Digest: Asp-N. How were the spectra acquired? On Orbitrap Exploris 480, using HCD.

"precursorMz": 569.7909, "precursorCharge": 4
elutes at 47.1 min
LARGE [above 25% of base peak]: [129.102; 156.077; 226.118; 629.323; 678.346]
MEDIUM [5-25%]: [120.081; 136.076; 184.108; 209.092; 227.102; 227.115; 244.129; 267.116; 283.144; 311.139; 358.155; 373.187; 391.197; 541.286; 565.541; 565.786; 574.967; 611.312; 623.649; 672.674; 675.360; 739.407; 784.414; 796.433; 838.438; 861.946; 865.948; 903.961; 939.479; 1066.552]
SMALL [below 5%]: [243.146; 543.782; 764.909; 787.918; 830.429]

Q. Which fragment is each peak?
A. y1 +H = 156.077 | y2 +A = 227.115 | y3 +M = 358.155 | y10^2+ = 611.312 | y11^2+ +K = 675.360 | y12^2+ +K = 739.407 | y13^2+ +N = 796.433 | y14^2+ +M = 861.946 | y14^3+ = 574.967 | y15^3+ +Y = 629.323 | y16^3+ +F = 678.346 | b2 +DK = 244.129 | b3 +F = 391.197 | y13-NH3^2+ = 787.918 | b2-H2O = 226.118 | b2-NH3 = 227.102 | b3-H2O = 373.187 | b13-NH3^2+ = 830.429 | internal NK = 243.146 | internal FY-CO = 283.144 | internal FY = 311.139 | Imm-F = 120.081 | Imm-Y = 136.076

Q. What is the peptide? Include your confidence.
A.
- DKFYMNKKSLQRHIEMAH (confidence 99%)

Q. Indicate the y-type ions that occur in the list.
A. y1, y2, y3, y10, y11, y12, y13, y14, y15 and y16.

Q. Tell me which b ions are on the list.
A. b2 and b3.

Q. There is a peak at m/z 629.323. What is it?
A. Ion y15^3+ is the peak at m/z 629.323: the last 15 residues (YMNKKSLQRHIEMAH), charge 3+.